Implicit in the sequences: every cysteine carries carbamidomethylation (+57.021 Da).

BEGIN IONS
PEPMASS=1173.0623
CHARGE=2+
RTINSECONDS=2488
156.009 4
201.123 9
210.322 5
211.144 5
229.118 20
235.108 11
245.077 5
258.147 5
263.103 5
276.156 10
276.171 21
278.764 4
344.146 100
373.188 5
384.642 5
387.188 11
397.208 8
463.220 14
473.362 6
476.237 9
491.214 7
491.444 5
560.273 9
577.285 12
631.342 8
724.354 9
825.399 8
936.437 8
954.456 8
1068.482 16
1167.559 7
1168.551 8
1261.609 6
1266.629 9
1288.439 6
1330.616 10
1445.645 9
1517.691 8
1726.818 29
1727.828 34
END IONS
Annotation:
ion	m/z
y2 +EK	276.156
y4 +AE	476.237
y5 +T	577.285
y6 +F	724.354
y7 +T	825.399
y9 +DQ	1068.482
y10 +V	1167.559
y11 +Y	1330.616
y12 +D	1445.645
y15 +PLA	1726.818
b2 +VE	229.118
b3 +D	344.146
b4 +F	491.214
y2-H2O	258.147
y3-H2O	387.188
y8-NH3	936.437
a2	201.123
a4	463.220
int(PL)	211.144
int(DF-CO)	235.108
int(ED)	245.077
int(DF)	263.103
int(FK)	276.171
int(PLAD)	397.208
int(PLADY)	560.273
y15 13C	1727.828
Candidates, best first:
1) VEDFKPLADYVDQTFTAEEK (0.99)
Elemental formula: C106H157N23O37
Error: -0.4 ppm
Matched intensity: 82%
Cleavages seen: 13 of 19
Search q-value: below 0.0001
Protein: Aminopeptidase N-like protein (Fjoh_1773, A5FJ10)
Species: Flavobacterium johnsoniae
Observed mass: 2344.110 Da

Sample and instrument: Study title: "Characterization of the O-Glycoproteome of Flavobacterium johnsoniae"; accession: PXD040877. The sample under study is from Flavobacterium johnsoniae UW101. Experimental condition: strain: UW101; extract: SDS-PAGE gel bands, trypsin digest. Proteins were subjected to digestion with trypsin. Measured on Orbitrap Fusion Lumos.